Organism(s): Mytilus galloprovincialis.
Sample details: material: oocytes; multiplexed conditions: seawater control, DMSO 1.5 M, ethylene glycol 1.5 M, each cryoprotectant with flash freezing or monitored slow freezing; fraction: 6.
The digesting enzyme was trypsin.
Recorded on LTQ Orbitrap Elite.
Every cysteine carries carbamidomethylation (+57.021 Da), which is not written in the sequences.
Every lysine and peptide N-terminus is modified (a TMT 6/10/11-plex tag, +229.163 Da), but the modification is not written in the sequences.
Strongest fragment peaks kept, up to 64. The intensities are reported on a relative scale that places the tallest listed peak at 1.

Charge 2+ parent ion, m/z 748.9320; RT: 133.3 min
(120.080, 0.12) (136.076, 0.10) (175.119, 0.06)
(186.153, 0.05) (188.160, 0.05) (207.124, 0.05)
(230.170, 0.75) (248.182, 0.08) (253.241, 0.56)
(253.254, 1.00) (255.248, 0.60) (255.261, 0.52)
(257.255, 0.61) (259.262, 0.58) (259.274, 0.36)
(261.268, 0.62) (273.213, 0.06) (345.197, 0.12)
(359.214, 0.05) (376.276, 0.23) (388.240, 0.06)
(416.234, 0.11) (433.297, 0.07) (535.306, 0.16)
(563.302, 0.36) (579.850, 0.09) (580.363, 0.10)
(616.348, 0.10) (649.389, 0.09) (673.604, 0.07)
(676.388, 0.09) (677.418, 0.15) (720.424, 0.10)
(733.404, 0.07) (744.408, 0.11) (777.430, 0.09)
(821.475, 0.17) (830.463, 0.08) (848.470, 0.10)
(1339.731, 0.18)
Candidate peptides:
* DAFITALCK (near certain)
Chemical formula: C62[13C]8H115N13[15N]2O18S | Theoretical neutral mass: 1495.8474 Da | Error: +1.3 ppm | Share of listed intensity explained: 29% | Bonds covered: 7 of 8 | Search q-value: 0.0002 | Source protein: Protein MON2 homolog (MGAL_10B036023, A0A8B6FYT6) | Species: Mytilus galloprovincialis | Observed mass: 1495.849 Da | Residues the ladder does not order: L7-C8
Identified fragments:
(120.080, 0.12) [immonium F] (136.076, 0.10) [?] (175.119, 0.06) [?]
(186.153, 0.05) [?] (188.160, 0.05) [?] (207.124, 0.05) [?]
(230.170, 0.75) [cleaved tag] (248.182, 0.08) [?] (253.241, 0.56) [?]
(253.254, 1.00) [?] (255.248, 0.60) [?] (255.261, 0.52) [?]
(257.255, 0.61) [?] (259.262, 0.58) [?] (259.274, 0.36) [?]
(261.268, 0.62) [?] (273.213, 0.06) [?] (345.197, 0.12) [b1]
(359.214, 0.05) [?] (376.276, 0.23) [y1] (388.240, 0.06) [a2]
(416.234, 0.11) [b2] (433.297, 0.07) [?] (535.306, 0.16) [a3]
(563.302, 0.36) [b3] (579.850, 0.09) [?] (580.363, 0.10) [?]
(616.348, 0.10) [?] (649.389, 0.09) [y3] (673.604, 0.07) [?]
(676.388, 0.09) [b4] (677.418, 0.15) [?] (720.424, 0.10) [y4]
(733.404, 0.07) [?] (744.408, 0.11) [?] (777.430, 0.09) [b5]
(821.475, 0.17) [y5] (830.463, 0.08) [b6-H2O] (848.470, 0.10) [b6]
(1339.731, 0.18) [?]